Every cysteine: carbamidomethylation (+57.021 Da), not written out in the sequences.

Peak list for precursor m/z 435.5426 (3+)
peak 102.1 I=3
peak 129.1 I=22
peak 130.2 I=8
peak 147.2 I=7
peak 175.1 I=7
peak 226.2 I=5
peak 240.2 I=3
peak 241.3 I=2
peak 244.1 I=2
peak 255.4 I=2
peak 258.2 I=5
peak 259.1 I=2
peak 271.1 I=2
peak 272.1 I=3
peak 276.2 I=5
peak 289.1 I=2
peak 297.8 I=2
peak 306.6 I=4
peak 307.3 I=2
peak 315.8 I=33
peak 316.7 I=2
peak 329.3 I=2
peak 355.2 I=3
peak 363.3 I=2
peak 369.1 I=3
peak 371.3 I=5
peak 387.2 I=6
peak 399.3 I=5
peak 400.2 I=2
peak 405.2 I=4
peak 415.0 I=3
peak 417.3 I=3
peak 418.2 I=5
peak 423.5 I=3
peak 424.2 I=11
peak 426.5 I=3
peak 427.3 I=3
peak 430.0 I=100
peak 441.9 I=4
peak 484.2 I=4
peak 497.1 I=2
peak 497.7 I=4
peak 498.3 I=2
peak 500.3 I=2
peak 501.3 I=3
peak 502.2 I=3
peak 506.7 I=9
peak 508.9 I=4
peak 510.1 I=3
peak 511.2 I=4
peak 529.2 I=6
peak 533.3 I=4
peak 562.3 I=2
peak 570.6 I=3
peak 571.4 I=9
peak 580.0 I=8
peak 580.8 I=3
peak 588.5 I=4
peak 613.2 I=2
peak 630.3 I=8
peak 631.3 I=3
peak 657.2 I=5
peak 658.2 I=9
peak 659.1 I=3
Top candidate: QCKEEPKEEK
Estimated confidence: 99%
Molecular formula: C53H89N15O21S | Calculated mass: 1303.6078 Da | Mass error: -1.4 ppm | Intensity explained: 54% | Organism: Mus musculus | Measured neutral mass: 1303.606 Da | Residues the ladder does not order: Q1-C2
Ion assignments: 430.0 [parent-H2O+++], 315.8 [y5++], 129.1 [y1-H2O], 506.7 [b8-NH3++ or b8-H2O++], 658.2 [b5-NH3], 580.0 [b9++ or y9-H2O++], 630.3 [y5], 147.2 [y1], 276.2 [y2], 533.3 [y4], 405.2 [y3], 417.3 [b3], 659.1 [b5-NH3 isotope], 631.3 [y5 isotope], 289.1 [b2]

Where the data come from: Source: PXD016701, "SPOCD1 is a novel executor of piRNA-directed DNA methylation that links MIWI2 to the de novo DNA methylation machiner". Sample species: Mus musculus. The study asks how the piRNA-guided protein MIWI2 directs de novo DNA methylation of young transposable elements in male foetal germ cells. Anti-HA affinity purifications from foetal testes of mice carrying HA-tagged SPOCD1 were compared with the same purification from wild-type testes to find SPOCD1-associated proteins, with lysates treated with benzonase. Experimental condition: material: foetal testis; time: embryonic day 16.5; genotype: Spocd1 HA-tagged (Spocd1HA/+); treatment: benzonase; extract: anti-HA immunoprecipitation. Proteins were cut into peptides with trypsin. Acquisition details: instrument Orbitrap Fusion Lumos, fragmentation HCD. Fragments were measured at unit resolution, so match them within 0.5 m/z.